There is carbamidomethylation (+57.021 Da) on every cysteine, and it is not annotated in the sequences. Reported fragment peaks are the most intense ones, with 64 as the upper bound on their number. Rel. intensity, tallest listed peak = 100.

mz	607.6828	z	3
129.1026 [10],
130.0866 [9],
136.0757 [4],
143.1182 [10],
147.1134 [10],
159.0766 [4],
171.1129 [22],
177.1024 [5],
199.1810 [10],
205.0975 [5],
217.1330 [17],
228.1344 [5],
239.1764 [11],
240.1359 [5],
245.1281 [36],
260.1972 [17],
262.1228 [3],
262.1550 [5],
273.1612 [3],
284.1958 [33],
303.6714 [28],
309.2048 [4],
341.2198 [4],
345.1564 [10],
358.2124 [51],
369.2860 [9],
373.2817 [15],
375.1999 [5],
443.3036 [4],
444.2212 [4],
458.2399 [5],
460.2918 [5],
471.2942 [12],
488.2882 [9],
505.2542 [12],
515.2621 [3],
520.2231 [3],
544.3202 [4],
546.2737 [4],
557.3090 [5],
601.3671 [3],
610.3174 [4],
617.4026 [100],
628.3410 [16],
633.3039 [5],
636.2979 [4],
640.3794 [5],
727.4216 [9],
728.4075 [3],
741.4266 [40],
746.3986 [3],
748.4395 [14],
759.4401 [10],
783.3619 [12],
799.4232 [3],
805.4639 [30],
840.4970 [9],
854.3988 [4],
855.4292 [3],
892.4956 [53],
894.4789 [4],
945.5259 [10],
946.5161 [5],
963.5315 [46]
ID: IGLLGFGTVASGMPFLLK
P(correct): 0.99
Molecular formula: C87H141N19O21S
Mass error: -0.2 ppm
Bonds covered: 12 of 17
Protein: Homoserine dehydrogenase (IGS65_003390, A0AAX1K4B2)
Location: 5-22
Protein's organism: Streptococcus mutans
Marked peaks: y1-H2O 129.1026 | y1-NH3 130.0866 | a2 143.1182 | y1 147.1134 | GT internal 159.0766 | b2 171.1129 | GF-CO internal 177.1024 | GF internal 205.0975 | PF-CO internal 217.1330 | PF internal 245.1281 | y2 260.1972 | b3 284.1958 | y5^2+ 309.2048 | GLLG internal 341.2198 | PFL internal 358.2124 | y3 373.2817 | LGFG internal 375.1999 | PFLL internal 471.2942 | b6 601.3671 | y5 617.4026 | b7-H2O 640.3794 | b8-H2O 741.4266 | y6 748.4395 | b8 759.4401 | y7 805.4639 | b9-H2O 840.4970 | y8 892.4956 | y9-H2O 945.5259 | y9 963.5315

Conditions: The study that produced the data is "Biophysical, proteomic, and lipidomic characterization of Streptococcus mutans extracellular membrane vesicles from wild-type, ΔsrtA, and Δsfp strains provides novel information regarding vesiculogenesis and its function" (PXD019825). Sample from Streptococcus mutans serotype C. Sample conditions: material: cytoplasmic membrane; medium: Terleckyj defined medium; genotype: wild type. The digesting enzyme was trypsin. Spectrometer: Q Exactive HF.